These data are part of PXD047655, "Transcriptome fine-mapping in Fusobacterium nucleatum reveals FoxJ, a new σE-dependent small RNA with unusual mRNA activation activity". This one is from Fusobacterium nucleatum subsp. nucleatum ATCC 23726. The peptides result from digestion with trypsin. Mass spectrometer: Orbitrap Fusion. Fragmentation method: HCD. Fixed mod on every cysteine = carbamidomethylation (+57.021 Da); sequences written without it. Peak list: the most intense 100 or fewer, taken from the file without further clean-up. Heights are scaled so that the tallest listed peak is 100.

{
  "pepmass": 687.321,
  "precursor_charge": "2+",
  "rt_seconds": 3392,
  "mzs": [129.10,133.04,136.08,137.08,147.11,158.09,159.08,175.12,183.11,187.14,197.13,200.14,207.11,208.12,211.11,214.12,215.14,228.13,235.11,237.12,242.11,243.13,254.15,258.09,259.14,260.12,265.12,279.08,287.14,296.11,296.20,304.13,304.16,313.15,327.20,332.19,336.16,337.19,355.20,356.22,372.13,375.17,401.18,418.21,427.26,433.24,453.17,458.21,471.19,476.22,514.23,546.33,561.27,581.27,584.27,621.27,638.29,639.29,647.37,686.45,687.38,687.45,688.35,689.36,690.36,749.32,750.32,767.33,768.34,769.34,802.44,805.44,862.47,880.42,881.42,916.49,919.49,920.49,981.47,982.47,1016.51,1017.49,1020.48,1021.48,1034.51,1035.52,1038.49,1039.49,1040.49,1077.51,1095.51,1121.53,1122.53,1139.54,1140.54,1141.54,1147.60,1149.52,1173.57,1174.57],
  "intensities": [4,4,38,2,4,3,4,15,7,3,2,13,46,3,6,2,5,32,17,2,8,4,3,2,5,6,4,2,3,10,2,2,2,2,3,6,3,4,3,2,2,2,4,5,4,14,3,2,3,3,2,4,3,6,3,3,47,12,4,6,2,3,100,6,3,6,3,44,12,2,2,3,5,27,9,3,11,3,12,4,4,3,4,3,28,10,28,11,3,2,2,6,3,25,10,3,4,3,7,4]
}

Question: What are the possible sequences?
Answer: {"AYTGTLEGYNER": "confident"}

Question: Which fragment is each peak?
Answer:
| m/z | ion |
|---|---|
| 175.12 | y1 |
| 304.16 | y2 |
| 418.21 | y3 |
| 581.27 | y4 |
| 638.29 | y5 |
| 767.33 | y6 |
| 880.42 | y7 |
| 981.47 | y8 |
| 1038.49 | y9 |
| 1139.54 | y10 |
| 235.11 | b2 |
| 336.16 | b3 |
| 158.09 | y1-NH3 |
| 287.14 | y2-NH3 |
| 401.18 | y3-NH3 |
| 621.27 | y5-NH3 |
| 749.32 | y6-H2O |
| 1020.48 | y9-H2O |
| 1121.53 | y10-H2O |
| 561.27 | y10-H2O^2 |
| 375.17 | b4-H2O |
| 476.22 | b5-H2O |
| 207.11 | a2 |
| 159.08 | internal TG |
| 187.14 | internal TL-CO |
| 197.13 | internal TL-H2O |
| 215.14 | internal TL |
| 237.12 | internal YT-CO |
| 242.11 | internal TGT-H2O |
| 243.13 | internal LE |
| 260.12 | internal TGT |
| 265.12 | internal YT |
| 136.08 | Y immonium |
| 137.08 | Y immonium+i |
| 208.12 | a2+i |
| 639.29 | y5+i |
| 768.34 | y6+i |
| 769.34 | y6+2i |
| 881.42 | y7+i |
| 982.47 | y8+i |
| 1021.48 | y9-H2O+i |
| 1039.49 | y9+i |
| 1040.49 | y9+2i |
| 1122.53 | y10-H2O+i |
| 1140.54 | y10+i |
| 1141.54 | y10+2i |
Probable second peptide in the scan: CYSNCVTPCNLGEEARK/3 at m/z 686.63, with y1 147.11, y6 689.36, y7 802.44, y8 916.49, y10 1173.57